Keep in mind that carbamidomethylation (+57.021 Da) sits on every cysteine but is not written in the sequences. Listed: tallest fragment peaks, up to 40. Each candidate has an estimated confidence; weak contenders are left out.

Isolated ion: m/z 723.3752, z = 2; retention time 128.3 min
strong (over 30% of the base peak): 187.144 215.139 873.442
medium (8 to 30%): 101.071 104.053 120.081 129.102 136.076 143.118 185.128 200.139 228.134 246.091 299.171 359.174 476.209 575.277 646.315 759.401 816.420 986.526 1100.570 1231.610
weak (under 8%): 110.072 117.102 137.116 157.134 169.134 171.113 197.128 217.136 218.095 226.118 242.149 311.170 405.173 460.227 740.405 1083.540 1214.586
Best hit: TLMNLGGLAVARDD (99%)
Monoisotopic mass: 1444.7344 Da | Bonds covered: 10 of 13 | Organism: Homo sapiens
What each peak is:
y3 405.173
y4 476.209
y5 575.277
y6 646.315
y7 759.401
y8 816.420
y9 873.442
y10 986.526
y11 1100.570
y12 1231.610
b2 215.139
b4 460.227
y11-17 1083.540
y12-17 1214.586
b2-18 197.128
a2 187.144
internal LG-28 143.118
internal LA-28 157.134
internal LG 171.113
internal LA 185.128
internal NL-28 200.139
internal MN-28 218.095
internal NL 228.134
internal GLA 242.149
internal MN 246.091
internal GGLA 299.171
internal LMN 359.174
M immonium 104.053

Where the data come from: The sample is from Homo sapiens. Experimental condition: material: breast tumour tissue (FFPE) spiked with super-SILAC mix. Fragmentation method: HCD.